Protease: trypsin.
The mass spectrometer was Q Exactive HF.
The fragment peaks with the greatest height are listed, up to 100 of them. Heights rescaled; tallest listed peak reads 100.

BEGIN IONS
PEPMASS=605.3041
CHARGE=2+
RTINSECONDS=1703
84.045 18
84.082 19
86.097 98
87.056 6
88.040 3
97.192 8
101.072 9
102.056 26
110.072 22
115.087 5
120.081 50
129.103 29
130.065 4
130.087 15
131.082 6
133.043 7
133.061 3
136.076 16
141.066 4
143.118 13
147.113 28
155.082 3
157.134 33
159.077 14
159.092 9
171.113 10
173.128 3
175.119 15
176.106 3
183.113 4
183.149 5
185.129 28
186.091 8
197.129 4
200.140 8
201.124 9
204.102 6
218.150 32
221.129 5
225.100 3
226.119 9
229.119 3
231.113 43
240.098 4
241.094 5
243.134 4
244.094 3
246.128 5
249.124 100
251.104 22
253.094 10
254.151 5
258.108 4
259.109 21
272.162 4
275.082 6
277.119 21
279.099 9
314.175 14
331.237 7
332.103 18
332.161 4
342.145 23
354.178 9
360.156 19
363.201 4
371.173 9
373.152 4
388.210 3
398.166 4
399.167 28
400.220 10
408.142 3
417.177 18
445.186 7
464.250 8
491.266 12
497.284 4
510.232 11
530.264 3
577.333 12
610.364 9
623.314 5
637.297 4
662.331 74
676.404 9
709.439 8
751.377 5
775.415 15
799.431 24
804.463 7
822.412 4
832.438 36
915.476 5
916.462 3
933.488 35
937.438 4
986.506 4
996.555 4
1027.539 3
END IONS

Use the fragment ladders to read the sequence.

The precursor appears at m/z 605.3041 with charge 2+; its neutral mass is 1208.594 Da.

Here is the y series, read from the C-terminus and starting from water plus a proton (19.018):
y1 147.113: +128.095 = K
y2 218.150: +71.037 = A
y3 331.237: +113.087 = L/I
y4 491.266: +160.029 = C(+57.02)
y6 662.331: +171.065 = a gap that fits G + N (order open)
y7 775.415: +113.084 = L/I
y8 832.438: +57.023 = G
y9 933.488: +101.050 = T
From the final y ion to the full peptide (MH+): 276.11 = a gap that fits E + F (order open)

These singly charged ions give only part of the sequence: [276.11]TGL[171.065]C(+57.02)LAK. I and L are not distinguished.

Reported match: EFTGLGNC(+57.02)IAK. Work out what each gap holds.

276.11 Da is EF, whose residues add up to 276.111.
171.065 Da is GN, whose residues add up to 171.064.
Peptide mass: 1208.586 Da (calculated).

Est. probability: 0.99
Ion assignments: 84.045 imm. E-18; 84.082 imm. K-17; 86.097 imm. L/I; 87.056 imm. N; 102.056 a1; 120.081 imm. F; 129.103 y1-18; 130.087 y1-17; 131.082 TG-28 internal; 133.043 imm. C(cam); 141.066 TG-18 internal; 143.118 GL-28 internal; 147.113 y1; 157.134 IA-28 internal; 159.077 TG internal; 171.113 GL internal; 185.129 IA internal; 200.140 y2-18; 201.124 y2-17; 218.150 y2; 249.124 a2; 254.151 TGL-18 internal; 259.109 b2-18; 272.162 TGL internal; 275.082 NC(+57.02) internal; 277.119 b2; 331.237 y3; 332.103 GNC(+57.02) internal; 360.156 b3-18; 388.210 y7^2; 417.177 b4-18; 445.186 LGNC(+57.02) internal; 491.266 y4; 530.264 b5-18; 662.331 y6; 775.415 y7; 832.438 y8; 915.476 y9-18; 916.462 y9-17; 933.488 y9
Further peaks fit a co-eluting peptide: DYEQVLTSTR [z=2] - 175.119 y1; 279.099 b2; 363.201 y3; 408.142 b3; 464.250 y4; 577.333 y5; 676.404 y6; 804.463 y7